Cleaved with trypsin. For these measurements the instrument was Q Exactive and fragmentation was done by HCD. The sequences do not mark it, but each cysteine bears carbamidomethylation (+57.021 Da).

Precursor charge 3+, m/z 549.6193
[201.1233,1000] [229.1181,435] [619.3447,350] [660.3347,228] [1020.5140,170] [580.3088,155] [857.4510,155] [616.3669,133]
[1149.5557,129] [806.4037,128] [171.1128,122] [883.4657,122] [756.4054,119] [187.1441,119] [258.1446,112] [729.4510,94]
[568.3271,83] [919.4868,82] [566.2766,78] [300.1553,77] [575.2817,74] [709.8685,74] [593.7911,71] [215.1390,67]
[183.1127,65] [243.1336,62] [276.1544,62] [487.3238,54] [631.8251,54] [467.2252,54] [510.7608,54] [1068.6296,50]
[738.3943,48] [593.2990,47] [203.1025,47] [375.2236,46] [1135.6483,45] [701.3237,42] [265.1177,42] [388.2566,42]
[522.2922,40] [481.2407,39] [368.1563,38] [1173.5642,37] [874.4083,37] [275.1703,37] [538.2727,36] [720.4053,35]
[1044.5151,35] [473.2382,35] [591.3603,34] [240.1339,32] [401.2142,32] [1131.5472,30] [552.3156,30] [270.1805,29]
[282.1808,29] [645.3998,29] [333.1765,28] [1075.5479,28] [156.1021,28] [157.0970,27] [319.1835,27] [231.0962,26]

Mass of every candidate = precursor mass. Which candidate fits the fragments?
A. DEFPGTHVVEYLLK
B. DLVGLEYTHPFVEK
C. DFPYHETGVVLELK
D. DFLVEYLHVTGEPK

Choice B (DLVGLEYTHPFVEK). The matched b and y ions number 1 for A, 14 for B, 0 for C and 0 for D.

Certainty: confident
Labelled peaks:
157.0970 internal VG
171.1128 internal GL
201.1233 a(2)
215.1390 internal LE-CO
229.1181 b(2)
243.1336 internal LE
258.1446 y(2)-H2O
265.1177 internal YT
270.1805 internal LVG
276.1544 y(2)
300.1553 internal GLE
375.2236 y(3)
473.2382 internal PFVE
510.7608 y(8)++
522.2922 y(4)
566.2766 y(9)-H2O++
575.2817 y(9)++
619.3447 y(5)
631.8251 y(10)++
660.3347 y(11)++
709.8685 y(12)++
738.3943 y(6)-H2O
756.4054 y(6)
857.4510 y(7)
1020.5140 y(8)
1131.5472 y(9)-H2O
1149.5557 y(9)
Likely co-fragmented peptide: VTEHIPEIIEVIQK, charge 3, m/z 549.98; its peaks: y(2) 275.1703, y(3) 388.2566, b(4) 467.2252, y(4) 487.3238, b(5) 580.3088, y(5) 616.3669, y(6) 729.4510, b(7) 806.4037, b(8) 919.4868, y(9) 1068.6296